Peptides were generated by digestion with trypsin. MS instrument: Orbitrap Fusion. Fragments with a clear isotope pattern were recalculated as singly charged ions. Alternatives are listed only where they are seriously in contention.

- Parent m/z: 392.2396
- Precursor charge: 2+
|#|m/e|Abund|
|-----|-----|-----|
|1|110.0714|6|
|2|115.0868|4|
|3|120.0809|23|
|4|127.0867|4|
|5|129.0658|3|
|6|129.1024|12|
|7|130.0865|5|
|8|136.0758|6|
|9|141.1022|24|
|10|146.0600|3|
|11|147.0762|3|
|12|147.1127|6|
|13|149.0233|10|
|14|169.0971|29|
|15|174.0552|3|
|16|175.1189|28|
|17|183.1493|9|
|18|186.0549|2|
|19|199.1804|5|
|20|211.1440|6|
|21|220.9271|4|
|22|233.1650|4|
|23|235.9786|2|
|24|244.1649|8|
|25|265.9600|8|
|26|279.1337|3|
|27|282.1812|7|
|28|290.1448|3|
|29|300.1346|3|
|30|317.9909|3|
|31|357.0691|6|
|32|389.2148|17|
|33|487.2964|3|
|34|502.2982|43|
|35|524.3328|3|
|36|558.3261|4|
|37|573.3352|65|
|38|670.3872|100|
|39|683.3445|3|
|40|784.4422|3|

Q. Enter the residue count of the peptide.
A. Residue count: 7.

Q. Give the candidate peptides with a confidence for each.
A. IPAIVDR
Match confidence: high, 99%

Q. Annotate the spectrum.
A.
141.1022: int. PA-CO
169.0971: int. PA
175.1189: y1
183.1493: a2
211.1440: b2
282.1812: b3
290.1448: y2
389.2148: y3
502.2982: y4
573.3352: y5
670.3872: y6

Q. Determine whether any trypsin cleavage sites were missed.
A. Zero.